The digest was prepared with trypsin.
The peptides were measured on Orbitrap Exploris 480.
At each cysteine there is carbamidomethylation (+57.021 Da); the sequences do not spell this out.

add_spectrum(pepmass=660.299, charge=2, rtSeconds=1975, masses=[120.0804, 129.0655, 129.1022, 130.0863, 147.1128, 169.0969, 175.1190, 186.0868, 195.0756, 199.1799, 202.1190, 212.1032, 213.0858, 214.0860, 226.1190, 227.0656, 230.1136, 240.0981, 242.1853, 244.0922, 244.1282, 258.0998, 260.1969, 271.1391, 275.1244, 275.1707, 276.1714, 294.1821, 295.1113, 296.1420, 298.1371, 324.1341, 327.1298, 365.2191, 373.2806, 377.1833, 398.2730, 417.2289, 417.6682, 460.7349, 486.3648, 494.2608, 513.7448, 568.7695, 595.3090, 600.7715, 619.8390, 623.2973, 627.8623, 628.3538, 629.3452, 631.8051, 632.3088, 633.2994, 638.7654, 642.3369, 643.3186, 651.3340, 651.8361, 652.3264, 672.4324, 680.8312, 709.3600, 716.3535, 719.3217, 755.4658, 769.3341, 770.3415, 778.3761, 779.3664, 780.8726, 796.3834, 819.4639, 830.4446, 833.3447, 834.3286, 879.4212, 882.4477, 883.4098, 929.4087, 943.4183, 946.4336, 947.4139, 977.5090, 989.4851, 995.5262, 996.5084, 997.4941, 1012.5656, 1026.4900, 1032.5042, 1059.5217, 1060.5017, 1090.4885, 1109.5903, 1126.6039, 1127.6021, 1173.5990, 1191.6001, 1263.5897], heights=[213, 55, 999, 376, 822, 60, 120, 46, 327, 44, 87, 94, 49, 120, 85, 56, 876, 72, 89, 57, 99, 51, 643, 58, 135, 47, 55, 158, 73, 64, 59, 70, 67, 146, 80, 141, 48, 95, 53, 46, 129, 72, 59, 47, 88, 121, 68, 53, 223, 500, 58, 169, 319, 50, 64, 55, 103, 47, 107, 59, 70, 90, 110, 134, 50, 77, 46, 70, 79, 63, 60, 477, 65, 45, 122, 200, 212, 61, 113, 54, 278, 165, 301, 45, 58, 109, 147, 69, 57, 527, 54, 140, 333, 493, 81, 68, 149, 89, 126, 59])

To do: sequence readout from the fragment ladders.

Given a precursor m/z of 660.299 and a charge of 2+, the neutral mass equals 1318.583 Da.

Start at 19.018 (water plus a proton) and follow the y series from the C-terminus:
y1 147.1128: +128.0950 = K
y2 294.1821: +147.0693 = F
y3 365.2191: +71.0370 = A
y4 494.2608: +129.0417 = E
y5 595.3090: +101.0482 = T
y7 796.3834: +201.0744 = a gap (could be N + S, in either order)
y8 943.4183: +147.0349 = M(+15.99)
y9 1090.4885: +147.0702 = F
Delta (MH+ - last y): 229.10 = a gap (could be Q + T, in either order)

Starting from a proton (1.007), the b series reads from the N-terminus:
b2 230.1136: +229.1063 = a gap (could be Q + T, in either order)
b3 377.1833: +147.0697 = F

Combined: <gap 229.1063>FM(ox)<gap 201.0744>TEAFK. These steps give only the mass of each gap.

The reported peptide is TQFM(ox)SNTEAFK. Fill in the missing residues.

229.1063 Da is TQ, whose residues add up to 229.106.
201.0744 Da is SN, whose residues add up to 201.075.
Peptide mass: 1318.586 Da (calculated).

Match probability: 99%
Ions assigned: {"129.10": "y1-H2O", "230.11": "b2", "147.11": "y1", "1026.49": "y9-CH4SO", "1090.49": "y9", "796.38": "y7", "130.09": "y1-NH3", "943.42": "y8", "120.08": "immonium F", "879.42": "y8-CH4SO", "294.18": "y2", "365.22": "y3", "377.18": "b3", "600.77": "y10-H2O²⁺", "212.10": "b2-H2O", "595.31": "y5", "202.12": "a2", "778.38": "y7-H2O", "494.26": "y4", "276.17": "y2-H2O", "213.09": "b2-NH3"}
Likely interfering peptide: KDQQM(ox)ADLILK, charge 2, m/z 659.86; its peaks: b2 244.13, y2 260.20, y3 373.28, y4 486.36, y6 672.43, y7 819.46, b7 833.34, b8 946.43, b9 1059.52